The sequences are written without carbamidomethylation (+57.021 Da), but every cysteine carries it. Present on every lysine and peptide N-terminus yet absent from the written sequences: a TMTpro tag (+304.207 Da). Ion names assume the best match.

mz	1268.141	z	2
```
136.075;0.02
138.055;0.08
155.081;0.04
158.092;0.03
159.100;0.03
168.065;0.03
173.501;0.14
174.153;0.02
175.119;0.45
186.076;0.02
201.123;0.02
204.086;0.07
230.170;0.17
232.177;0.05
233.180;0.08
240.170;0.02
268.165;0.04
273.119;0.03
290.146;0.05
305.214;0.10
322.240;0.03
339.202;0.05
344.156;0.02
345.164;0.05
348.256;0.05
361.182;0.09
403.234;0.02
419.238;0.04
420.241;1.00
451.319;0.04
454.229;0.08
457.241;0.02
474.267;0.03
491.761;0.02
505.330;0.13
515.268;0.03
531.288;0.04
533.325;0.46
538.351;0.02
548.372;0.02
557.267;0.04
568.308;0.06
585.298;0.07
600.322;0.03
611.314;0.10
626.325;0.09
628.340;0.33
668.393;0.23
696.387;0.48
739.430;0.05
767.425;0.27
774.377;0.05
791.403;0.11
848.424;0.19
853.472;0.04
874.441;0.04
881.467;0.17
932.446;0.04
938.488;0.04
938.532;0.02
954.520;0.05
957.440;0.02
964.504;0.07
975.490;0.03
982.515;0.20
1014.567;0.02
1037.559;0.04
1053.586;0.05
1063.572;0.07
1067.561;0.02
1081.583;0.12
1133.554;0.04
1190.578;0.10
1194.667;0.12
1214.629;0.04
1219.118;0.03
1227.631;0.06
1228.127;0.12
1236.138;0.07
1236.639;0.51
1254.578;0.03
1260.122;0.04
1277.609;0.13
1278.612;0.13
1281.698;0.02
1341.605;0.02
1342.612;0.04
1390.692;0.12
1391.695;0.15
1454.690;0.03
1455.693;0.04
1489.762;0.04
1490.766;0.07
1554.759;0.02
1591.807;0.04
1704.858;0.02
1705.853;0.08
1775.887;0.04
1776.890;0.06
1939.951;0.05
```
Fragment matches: Y immonium 136.075; int(PG) 155.081; y_1-NH3 158.092; y_1 175.119; int(TV) 201.123; int(PGI) 268.165; y_2-NH3 273.119; y_2 290.146; intact tag 305.214; int(PGIA) 339.202; y_3-NH3 344.156; y_3 361.182; b_1 420.241; int(PGIAD) 454.229; y_4-NH3 457.241; y_4 474.267; a_2 505.330; y_5 531.288; b_2 533.325; y_6-NH3 611.314; y_6 628.340; a_3 668.393; b_3 696.387; a_4 739.430; b_4 767.425; y_7-NH3 774.377; y_7 791.403; a_5 853.472; y_8-CH4SO 874.441; b_5 881.467; a_6 954.520; b_6-H2O 964.504; y_9-CH4SO 975.490; b_6 982.515; a_7 1053.586; b_7-H2O 1063.572; b_7 1081.583; y_11-CH4SO 1133.554; y_12-CH4SO 1190.578; b_8 1194.667; precursor-CH4SO++ 1236.138; y_12 1254.578; y_13-CH4SO 1277.609; y_13-CH4SO M+1 1278.612; b_9 1281.698; y_13 1341.605; y_13 M+1 1342.612; y_14-CH4SO 1390.692; y_14-CH4SO M+1 1391.695; y_14 1454.690; y_14 M+1 1455.693; y_15-CH4SO 1489.762; y_17-CH4SO 1704.858; y_18-CH4SO 1775.887; y_18-CH4SO M+1 1776.890
Best match: DLYANTVLSGGTTM(ox)YPGIADR
Confidence in the match: near certain, 99%
Modified residues: oxidation on M14
Matched intensity: 70%
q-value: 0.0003
Stretches of unproven order: G10-M14

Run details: The sample under study is from Rattus norvegicus. Recorded for this sample: material: whole brain. The proteins had been digested by trypsin. Spectra were recorded on Orbitrap Fusion using HCD fragmentation.